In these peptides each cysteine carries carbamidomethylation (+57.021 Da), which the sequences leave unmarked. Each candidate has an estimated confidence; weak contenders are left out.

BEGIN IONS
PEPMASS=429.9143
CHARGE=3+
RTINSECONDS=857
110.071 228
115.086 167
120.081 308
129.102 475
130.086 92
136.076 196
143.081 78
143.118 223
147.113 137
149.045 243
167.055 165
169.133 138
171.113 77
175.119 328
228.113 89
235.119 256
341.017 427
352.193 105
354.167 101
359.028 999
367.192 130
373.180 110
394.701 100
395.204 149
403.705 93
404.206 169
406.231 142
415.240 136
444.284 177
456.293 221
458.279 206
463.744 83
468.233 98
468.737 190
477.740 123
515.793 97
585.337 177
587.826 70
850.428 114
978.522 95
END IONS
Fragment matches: 120.08 is Imm-F; 175.12 is y1; 367.19 is b6 2+; 373.18 is b3; 456.29 is y4; 458.28 is y8 2+; 515.79 is y9 2+
Hits: {"TRN[Deamidated]GFRVPLAR": "strong", "LPVKNEYPSIK": "very weak"}
PTMs: deamidation on N3; Formula: C56H94N20O15; Calculated monoisotopic mass: 1286.7208 Da; Error: +0.2 ppm; Share of listed intensity explained: 19%; Cleavages seen: 5 of 10; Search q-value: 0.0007; Neutral mass: 1286.721 Da; Order not fixed by the main ion series: T1-R2, G4-R6, P8-A10

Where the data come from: For digestion, trypsin was used. The peptides were measured on Orbitrap Exploris 480.